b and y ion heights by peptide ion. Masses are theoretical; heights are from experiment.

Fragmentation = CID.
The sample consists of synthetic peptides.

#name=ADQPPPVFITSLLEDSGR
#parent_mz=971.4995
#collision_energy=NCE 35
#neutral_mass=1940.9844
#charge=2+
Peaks
434.199   1.0 <y4+>
563.242   2.0 <y5+>
676.326   2.0 <y6+>
705.357   1.0 <b7+>
717.385   1.0 <y13++>
814.438   100.0 <y15++>
876.442   2.0 <y8+>
878.467   5.0 <y16++>
977.490   2.0 <y9+>
1090.574   2.0 <y10+>
1237.642   6.0 <y11+>
1433.763   2.0 <y13+>
1530.816   6.0 <y14+>
1627.869   6.0 <y15+>

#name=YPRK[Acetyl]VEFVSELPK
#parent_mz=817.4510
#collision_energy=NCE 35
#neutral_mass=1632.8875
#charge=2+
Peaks
244.166   13.0 <y2+>
357.250   8.0 <y3+>
481.758   2.0 <b7++>
486.292   2.0 <y4+>
531.293   3.0 <b8++>
573.324   10.0 <y5+>
574.809   3.0 <b9++>
587.330   5.0 <b4+>
639.330   8.0 <b10++>
672.393   5.0 <y6+>
686.398   9.0 <b5+>
687.393   14.0 <y11++>
695.872   4.0 <b11++>
735.919   2.0 <y12++>
744.398   2.0 <b12++>
948.504   4.0 <y8+>
962.509   7.0 <b7+>
1047.572   2.0 <y9+>
1061.578   21.0 <b8+>
1148.610   3.0 <b9+>
1217.678   4.0 <y10+>
1277.652   33.0 <b10+>
1373.779   3.0 <y11+>
1390.737   100.0 <b11+>

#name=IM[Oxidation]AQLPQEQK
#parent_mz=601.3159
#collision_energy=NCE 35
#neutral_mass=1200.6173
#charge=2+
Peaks
261.127   24.0 <b2+>
275.171   4.0 <y2+>
332.164   10.0 <b3+>
404.214   4.0 <y3+>
460.222   24.0 <b4+>
532.273   2.0 <y4+>
544.774   23.0 <y9++>
573.307   51.0 <b5+>
629.325   100.0 <y5+>
742.409   35.0 <y6+>
798.418   4.0 <b7+>
870.468   16.0 <y7+>
927.460   7.0 <b8+>
941.505   75.0 <y8+>
1055.519   5.0 <b9+>

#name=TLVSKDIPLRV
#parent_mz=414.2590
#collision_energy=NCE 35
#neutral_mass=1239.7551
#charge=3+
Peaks
215.139   10.0 <b2+>
242.666   11.0 <y4++>
314.207   1.0 <b3+>
356.721   2.0 <y6++>
379.226   6.0 <b7++>
387.271   3.0 <y3+>
464.285   6.0 <y8++>
484.324   13.0 <y4+>
513.819   100.0 <y9++>
570.361   2.0 <y10++>
644.361   2.0 <b6+>
757.445   3.0 <b7+>

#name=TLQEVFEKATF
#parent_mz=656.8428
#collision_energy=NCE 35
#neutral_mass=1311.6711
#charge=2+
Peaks
215.139   2.0 <b2+>
267.134   20.0 <y2+>
338.171   2.0 <y3+>
343.198   4.0 <b3+>
466.266   12.0 <y4+>
472.240   8.0 <b4+>
488.261   2.0 <b8++>
523.779   21.0 <b9++>
549.777   23.0 <y9++>
571.309   20.0 <b5+>
574.303   100.0 <b10++>
595.309   12.0 <y5+>
718.377   8.0 <b6+>
742.377   33.0 <y6+>
841.445   10.0 <y7+>
847.420   10.0 <b7+>
970.488   10.0 <y8+>
975.515   10.0 <b8+>
1046.552   48.0 <b9+>
1098.547   6.0 <y9+>
1147.599   24.0 <b10+>

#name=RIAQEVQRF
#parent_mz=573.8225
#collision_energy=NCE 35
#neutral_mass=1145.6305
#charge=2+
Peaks
270.192   2.6 <b2+>
299.669   1.3 <b5++>
322.187   3.8 <y2+>
341.230   5.1 <b3+>
450.246   3.8 <y3+>
469.288   17.9 <b4+>
491.283   100.0 <b8++>
549.314   34.6 <y4+>
598.331   50.0 <b5+>
678.357   5.1 <y5+>
697.399   33.3 <b6+>
806.416   5.1 <y6+>
825.458   29.5 <b7+>
877.453   19.2 <y7+>
990.537   17.9 <y8+>

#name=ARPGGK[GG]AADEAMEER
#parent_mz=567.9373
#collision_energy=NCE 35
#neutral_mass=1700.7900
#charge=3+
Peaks
175.119   10.0 <y1+>
217.106   8.0 <y3++>
228.146   49.0 <b2+>
282.626   9.0 <y4++>
304.162   58.0 <y2+>
318.145   5.0 <y5++>
341.193   16.0 <b6++>
376.712   52.0 <b7++>
382.220   11.0 <b4+>
412.230   52.0 <b8++>
433.204   40.0 <y3+>
439.241   16.0 <b5+>
440.179   12.0 <y7++>
469.744   67.0 <b9++>
475.698   44.0 <y8++>
511.216   45.0 <y9++>
534.265   47.0 <b10++>
564.245   2.0 <y4+>
632.285   14.0 <y10++>
635.282   100.0 <y5+>
660.796   19.0 <y11++>
681.379   28.0 <b6+>
689.307   51.0 <y12++>
699.825   50.0 <b13++>
737.833   58.0 <y13++>
752.416   23.0 <b7+>
764.324   80.0 <y6+>
815.884   5.0 <y14++>
823.453   23.0 <b8+>
879.351   68.0 <y7+>
938.480   9.0 <b9+>
950.388   43.0 <y8+>
1021.425   13.0 <y9+>
1138.560   1.0 <b11+>